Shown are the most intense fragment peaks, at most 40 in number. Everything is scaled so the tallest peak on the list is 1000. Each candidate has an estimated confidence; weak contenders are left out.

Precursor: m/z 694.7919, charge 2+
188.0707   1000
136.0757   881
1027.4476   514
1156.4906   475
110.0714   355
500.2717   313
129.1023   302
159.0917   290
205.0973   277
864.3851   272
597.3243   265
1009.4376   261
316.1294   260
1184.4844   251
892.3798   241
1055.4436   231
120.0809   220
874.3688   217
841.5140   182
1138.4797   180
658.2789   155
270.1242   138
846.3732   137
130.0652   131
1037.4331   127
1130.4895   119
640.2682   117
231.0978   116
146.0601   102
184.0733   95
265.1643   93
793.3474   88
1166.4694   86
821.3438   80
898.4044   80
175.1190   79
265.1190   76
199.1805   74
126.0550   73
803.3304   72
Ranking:
- EENERYAYEW (confidence 99%)
PTMs: none
Chemical formula: C62H81N15O22
Protein match: Synergin gamma (SYNRG, Q9UMZ2)
Residues: 1122-1131
Residues whose order the peaks leave open: N3-R5
Peaks accounted for:
* 136.0757 = immonium Y
* 159.0917 = immonium W
* 205.0973 = y1
* 231.0978 = a2
* 316.1294 = y2-H2O
* 640.2682 = b5-H2O
* 658.2789 = b5
* 793.3474 = a6
* 803.3304 = b6-H2O
* 821.3438 = b6
* 864.3851 = a7
* 874.3688 = b7-H2O
* 892.3798 = b7
* 1027.4476 = a8
* 1037.4331 = b8-H2O
* 1055.4436 = b8
* 1130.4895 = y8
* 1156.4906 = a9
* 1166.4694 = b9-H2O
* 1184.4844 = b9

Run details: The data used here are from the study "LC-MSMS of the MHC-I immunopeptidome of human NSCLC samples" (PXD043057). Sample origin: Homo sapiens. Frozen tumor tissue homogenized in CHAPS lysis buffer; MHC I complexes immunoprecipitated with W6/32 antibody beads, acid-eluted, peptides desalted on C18 stage tips; label-free nanoLC-MS/MS (C18, positive mode) on Q Exactive HF or Orbitrap Exploris 480. The sample: material: lung tumor tissue; clinical group: non-small cell lung carcinoma; extract: MHC class I immunoprecipitation (W6/32), eluted peptides. Note that the peptides were measured with no protease digestion.